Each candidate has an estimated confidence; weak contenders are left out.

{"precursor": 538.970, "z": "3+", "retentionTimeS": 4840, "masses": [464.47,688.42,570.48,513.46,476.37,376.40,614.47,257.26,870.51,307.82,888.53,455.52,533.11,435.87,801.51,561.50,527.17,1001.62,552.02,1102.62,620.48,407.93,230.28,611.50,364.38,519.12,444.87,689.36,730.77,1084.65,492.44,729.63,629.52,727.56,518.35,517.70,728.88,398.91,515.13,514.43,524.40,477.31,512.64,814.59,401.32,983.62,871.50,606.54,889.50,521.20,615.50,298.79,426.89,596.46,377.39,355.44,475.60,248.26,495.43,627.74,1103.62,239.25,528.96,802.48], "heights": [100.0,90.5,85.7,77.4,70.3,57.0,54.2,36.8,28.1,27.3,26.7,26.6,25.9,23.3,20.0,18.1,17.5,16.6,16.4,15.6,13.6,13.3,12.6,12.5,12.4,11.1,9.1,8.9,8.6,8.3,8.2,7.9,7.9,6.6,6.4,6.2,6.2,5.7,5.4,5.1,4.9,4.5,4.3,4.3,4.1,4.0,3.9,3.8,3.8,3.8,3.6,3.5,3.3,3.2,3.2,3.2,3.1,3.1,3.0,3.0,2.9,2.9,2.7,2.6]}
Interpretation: (+229.16)-MDPDLSLTHK(+229.16)
Chance of being right: 99%
Close rivals: n/a
Modified residues: a TMT 6/10/11-plex tag on the N-terminus and a TMT 6/10/11-plex tag on K10
Chemical formula: C65[13C]8H121N15[15N]2O21S
Calculated mass: 1613.8853 Da
Intensity explained: 87%
Bonds covered: 7 of 9
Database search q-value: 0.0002
Protein: Chromodomain-helicase-DNA-binding protein 1 (CHD1, O14646)
Protein positions: 1278-1287
Species: Homo sapiens
Neutral mass: 1613.888 Da
Order taken from the database: M1-D2, P3-D4
Assigned peaks: {"376.40": "y_1", "513.46": "y_2", "257.26": "y_2^2", "614.47": "y_3", "307.82": "y_3^2", "727.56": "y_4", "364.38": "y_4^2", "814.59": "y_5", "407.93": "y_5^2", "464.47": "y_6^2", "570.48": "y_8^2", "476.37": "b_2", "688.42": "b_4", "801.51": "b_5", "401.32": "b_5^2", "888.53": "b_6", "444.87": "b_6^2", "1001.62": "b_7", "1102.62": "b_8", "552.02": "b_8^2", "620.48": "b_9^2", "495.43": "y_2-H2O", "596.46": "y_3-H2O", "455.52": "y_6-H2O^2", "561.50": "y_8-H2O^2", "870.51": "b_6-H2O", "435.87": "b_6-H2O^2", "983.62": "b_7-H2O", "492.44": "b_7-H2O^2", "1084.65": "b_8-H2O", "611.50": "b_9-H2O^2", "533.11": "parent-H2O^3", "377.39": "y_1 iso1", "477.31": "b_2 iso1", "514.43": "y_2 iso1", "615.50": "y_3 iso1", "689.36": "b_4 iso1", "802.48": "b_5 iso1", "871.50": "b_6-H2O iso1", "889.50": "b_6 iso1", "1103.62": "b_8 iso1"}

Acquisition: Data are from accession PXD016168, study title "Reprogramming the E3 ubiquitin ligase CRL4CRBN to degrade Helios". Taxonomy: Homo sapiens. Conditions of this sample: run type: fraction series; strain: Jurkat; material: cells; health: T-cell acute lymphoblastic leukemia cell line; time: 4 hours; tmt channels: vehicle (DMSO) x3, ALV1 1 µM, ALV2 1 µM; fraction: 20. Digestion was done with trypsin. The measurements used Orbitrap Fusion Lumos as the mass spectrometer and CID for fragmentation. Fragment masses are of low resolution, good to about 0.5 m/z.